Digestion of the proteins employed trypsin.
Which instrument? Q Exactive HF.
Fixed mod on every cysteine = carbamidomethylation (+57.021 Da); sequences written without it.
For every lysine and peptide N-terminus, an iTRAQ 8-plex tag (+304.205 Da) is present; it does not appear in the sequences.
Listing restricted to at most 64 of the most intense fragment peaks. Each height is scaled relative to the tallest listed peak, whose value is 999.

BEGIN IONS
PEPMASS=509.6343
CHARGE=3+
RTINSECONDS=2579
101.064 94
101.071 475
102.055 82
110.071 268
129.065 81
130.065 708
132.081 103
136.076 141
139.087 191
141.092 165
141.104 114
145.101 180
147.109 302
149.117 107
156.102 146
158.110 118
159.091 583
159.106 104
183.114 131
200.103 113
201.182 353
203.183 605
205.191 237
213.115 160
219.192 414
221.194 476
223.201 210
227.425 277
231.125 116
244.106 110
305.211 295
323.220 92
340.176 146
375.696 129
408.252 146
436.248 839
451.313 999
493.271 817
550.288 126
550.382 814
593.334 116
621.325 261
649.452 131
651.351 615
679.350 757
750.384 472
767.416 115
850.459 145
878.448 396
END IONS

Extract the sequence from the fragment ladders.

The precursor has m/z 509.6343 and charge 3+, which gives a neutral mass of 1525.881 Da.

For the y series, read from the C-terminus and start from water plus a proton (19.018):
y1 451.313: +432.295 = K(+304.21)
y2 550.382: +99.069 = V
y3 649.452: +99.070 = V
Final y -> MH+: 877.44 = a gap, not read here

b ions read from the N-terminal end; the starting point is a proton (1.007):
b1 436.248: +435.241 = M with the terminal +304.21
b2 493.271: +57.023 = G
b3 679.350: +186.079 = W
b4 750.384: +71.034 = A
b5 878.448: +128.064 = Q
What is left from the last b ion to MH+ less water: 630.43 = a gap, not read here

Sequence matched: MGWAQVVK (theoretical mass 1525.890 Da).

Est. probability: 99%
Matched peaks: y1 +K = 451.313 | y2 +V = 550.382 | y3 +V = 649.452 | b1 +M = 436.248 | b2 +G = 493.271 | b3 +W = 679.350 | b4 +A = 750.384 | b5 +Q = 878.448 | a1 = 408.252 | a3 = 651.351 | int(AQ) = 200.103 | int(GW) = 244.106 | Q immonium = 101.071 | W immonium = 159.091 | whole tag = 305.211